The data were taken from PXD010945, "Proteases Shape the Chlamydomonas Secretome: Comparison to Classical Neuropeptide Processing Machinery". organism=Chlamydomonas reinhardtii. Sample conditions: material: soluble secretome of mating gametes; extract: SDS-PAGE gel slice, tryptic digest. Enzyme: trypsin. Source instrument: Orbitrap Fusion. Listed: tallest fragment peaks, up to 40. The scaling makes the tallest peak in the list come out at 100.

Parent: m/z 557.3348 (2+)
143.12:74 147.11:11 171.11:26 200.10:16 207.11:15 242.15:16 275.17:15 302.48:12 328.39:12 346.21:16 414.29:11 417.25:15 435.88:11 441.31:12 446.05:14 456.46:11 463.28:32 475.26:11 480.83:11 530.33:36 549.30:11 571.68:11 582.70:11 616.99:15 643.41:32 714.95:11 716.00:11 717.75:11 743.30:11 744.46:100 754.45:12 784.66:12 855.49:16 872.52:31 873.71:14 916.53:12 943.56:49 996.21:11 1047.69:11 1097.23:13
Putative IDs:
1. GIAQTLIAAGAK	secure
Mods: none | Elemental formula: C49H88N14O15 | Calculated monoisotopic mass: 1112.6554 Da | Mass error: -0.3 ppm | Explained intensity: 62% | Bonds covered: 9 of 11 | Protein match: Uncharacterized protein (CHLRE_11g482001v5, A0A2K3D8S7) | Protein's organism: Chlamydomonas reinhardtii | Observed mass: 1112.655 Da | Order not shown by the fragments: G1-I2, G10-A11
Annotated peaks:
m/z 143.12: a2
m/z 147.11: y1
m/z 171.11: b2
m/z 200.10: internal-AQ
m/z 242.15: b3
m/z 275.17: y3
m/z 346.21: y4
m/z 417.25: y5
m/z 463.28: y10-H2O 2+
m/z 530.33: y6
m/z 643.41: y7
m/z 744.46: y8
m/z 855.49: y9-NH3
m/z 872.52: y9
m/z 943.56: y10